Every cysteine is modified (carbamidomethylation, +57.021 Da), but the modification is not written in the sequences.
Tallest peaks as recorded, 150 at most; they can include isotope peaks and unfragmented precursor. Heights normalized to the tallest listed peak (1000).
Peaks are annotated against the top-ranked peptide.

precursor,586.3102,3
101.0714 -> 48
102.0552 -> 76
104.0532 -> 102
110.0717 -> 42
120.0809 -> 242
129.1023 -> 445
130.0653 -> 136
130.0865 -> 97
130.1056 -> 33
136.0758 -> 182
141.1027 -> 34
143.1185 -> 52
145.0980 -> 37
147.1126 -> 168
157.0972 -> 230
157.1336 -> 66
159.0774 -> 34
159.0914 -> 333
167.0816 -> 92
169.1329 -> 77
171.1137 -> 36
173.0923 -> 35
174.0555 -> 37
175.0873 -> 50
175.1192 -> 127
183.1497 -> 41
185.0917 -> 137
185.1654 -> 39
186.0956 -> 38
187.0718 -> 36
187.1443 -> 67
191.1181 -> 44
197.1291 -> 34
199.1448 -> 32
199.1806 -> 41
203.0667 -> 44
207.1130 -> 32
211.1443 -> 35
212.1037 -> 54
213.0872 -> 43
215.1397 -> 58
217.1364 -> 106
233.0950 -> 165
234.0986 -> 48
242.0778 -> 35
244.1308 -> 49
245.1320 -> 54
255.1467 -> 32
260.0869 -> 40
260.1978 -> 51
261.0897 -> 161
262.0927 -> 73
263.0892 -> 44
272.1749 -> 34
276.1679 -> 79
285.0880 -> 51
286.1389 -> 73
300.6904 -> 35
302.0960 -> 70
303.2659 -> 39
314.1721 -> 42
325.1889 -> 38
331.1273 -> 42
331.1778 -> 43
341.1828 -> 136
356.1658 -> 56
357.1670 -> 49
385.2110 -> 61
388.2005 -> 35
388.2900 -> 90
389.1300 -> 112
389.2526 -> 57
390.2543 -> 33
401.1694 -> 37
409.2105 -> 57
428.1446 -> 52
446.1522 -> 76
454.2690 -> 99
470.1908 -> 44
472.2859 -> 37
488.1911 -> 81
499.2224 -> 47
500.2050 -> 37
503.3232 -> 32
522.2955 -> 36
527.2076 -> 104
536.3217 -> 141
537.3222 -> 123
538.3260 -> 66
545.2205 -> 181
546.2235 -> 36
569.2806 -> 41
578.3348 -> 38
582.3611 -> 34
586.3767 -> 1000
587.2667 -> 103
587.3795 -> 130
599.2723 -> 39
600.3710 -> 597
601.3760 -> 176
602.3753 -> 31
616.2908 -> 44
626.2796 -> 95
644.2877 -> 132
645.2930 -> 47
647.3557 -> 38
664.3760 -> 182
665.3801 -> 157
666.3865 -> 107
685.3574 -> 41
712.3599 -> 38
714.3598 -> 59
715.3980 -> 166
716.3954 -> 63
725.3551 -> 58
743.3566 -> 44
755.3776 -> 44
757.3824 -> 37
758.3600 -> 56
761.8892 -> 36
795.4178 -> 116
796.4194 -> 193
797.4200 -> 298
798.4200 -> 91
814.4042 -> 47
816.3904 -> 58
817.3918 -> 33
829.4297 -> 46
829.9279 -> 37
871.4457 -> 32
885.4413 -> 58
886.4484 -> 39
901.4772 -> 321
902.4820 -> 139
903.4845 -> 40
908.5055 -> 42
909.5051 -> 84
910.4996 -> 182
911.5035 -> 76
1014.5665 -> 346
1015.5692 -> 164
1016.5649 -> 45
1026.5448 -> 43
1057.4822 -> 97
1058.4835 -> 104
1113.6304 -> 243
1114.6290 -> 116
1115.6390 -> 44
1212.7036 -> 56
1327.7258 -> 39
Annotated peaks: 600.3710 (y5) | 129.1023 (a2) | 1014.5665 (y8) | 159.0914 (immonium W) | 901.4772 (y7) | 1113.6304 (y9) | 157.0972 (b2) | 545.2205 (b6) | 601.3760 (y5 M+1) | 147.1126 (y1) | 715.3980 (y6) | 1015.5692 (y8 M+1) | 902.4820 (y7 M+1) | 185.0917 (int(DP-CO)) | 341.1828 (int(PDK)) | 644.2877 (b7) | 1114.6290 (y9 M+1) | 389.1300 (int(SDAD)) | 527.2076 (b6-H2O) | 454.2690 (int(PDKL)) | 130.0865 (y1-NH3) | 626.2796 (b7-H2O) | 388.2900 (y3) | 286.1389 (int(ADV)) | 302.0960 (int(DAD)) | 716.3954 (y6 M+1) | 385.2110 (int(ADVV)) | 1212.7036 (y10) | 260.1978 (y2) | 244.1308 (b3) | 645.2930 (b7 M+1) | 829.4297 (y15++) | 1016.5649 (y8 M+2) | 743.3566 (b8) | 616.2908 (a7) | 1115.6390 (y9 M+2) | 203.0667 (int(SD)) | 213.0872 (int(DP)) | 314.1721 (int(DVV)) | 331.1273 (int(GSDA)) | 903.4845 (y7 M+2) | 260.0869 (int(GSD)) | 1327.7258 (y11) | 186.0956 (int(DP-CO) M+1) | 829.9279 (y15++ M+1) | 401.1694 (int(DADV)) | 546.2235 (b6 M+1) | 187.0718 (int(DA)) | 242.0778 (int(GSD-H2O)) | 300.6904 (y5++) | 159.0774 (int(DA-CO)) | 582.3611 (y5-H2O) | 130.1056 (a2 M+1) | 199.1448 (int(VV)) | 503.3232 (y4) | 602.3753 (y5 M+2)
What it could be:
#1 VGSDADVVIWDPDKLK (99%)
Modifications: none
Molecular formula: C79H125N19O26
Mass error: +2.5 ppm
Share of listed intensity explained: 44%
Backbone bonds with an ion: 14 of 15
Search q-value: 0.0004
Source protein: Dihydropyrimidinase-related protein 1 (CRMP1, Q14194)
Location: 403-418
Species: Homo sapiens
Specificity: one end was not made by the enzyme
Residues whose order the peaks leave open: D4-A5

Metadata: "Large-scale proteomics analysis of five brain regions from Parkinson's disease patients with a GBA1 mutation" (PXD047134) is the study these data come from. Species: Homo sapiens. Sample conditions: material: brain tissue; clinical group: idiopathic Parkinson's disease. The enzyme used for digestion was trypsin. The fragmentation method was HCD, and the measurements were made on Q Exactive HF.